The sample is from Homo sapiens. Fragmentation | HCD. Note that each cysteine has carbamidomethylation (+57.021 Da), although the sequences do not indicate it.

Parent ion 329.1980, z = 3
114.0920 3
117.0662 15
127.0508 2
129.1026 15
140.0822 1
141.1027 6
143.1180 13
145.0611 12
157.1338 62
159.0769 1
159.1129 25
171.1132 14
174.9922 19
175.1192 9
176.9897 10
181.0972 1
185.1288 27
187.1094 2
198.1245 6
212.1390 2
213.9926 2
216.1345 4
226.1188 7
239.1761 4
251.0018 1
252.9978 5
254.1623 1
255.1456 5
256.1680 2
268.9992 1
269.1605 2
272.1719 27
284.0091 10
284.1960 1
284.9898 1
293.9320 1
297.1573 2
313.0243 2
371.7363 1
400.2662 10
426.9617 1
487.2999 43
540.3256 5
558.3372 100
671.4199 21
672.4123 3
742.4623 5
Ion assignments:
a2	117.0662
b2-H2O	127.0508
int VA-CO	143.1180
b2	145.0611
int AI-CO	157.1338
int AS	159.0769
int SV-CO	159.1129
int VA	171.1132
y1	175.1192
int AI	185.1288
int SV	187.1094
a3	216.1345
b3-H2O	226.1188
y2-H2O	254.1623
y2-NH3	255.1456
int AIA	256.1680
y2	272.1719
int VAI	284.1960
b4-H2O	297.1573
y7++	371.7363
y3	400.2662
y4	487.2999
y5-H2O	540.3256
y5	558.3372
y6	671.4199
y7	742.4623
Suggested sequence: GSVAIASKPR
Probability: 99%
Lower-ranked matches: none in contention
Mods: none; Calculated monoisotopic mass: 984.5716 Da; Error: +0.5 ppm; Bond coverage: 8 of 9; Observed mass: 984.572 Da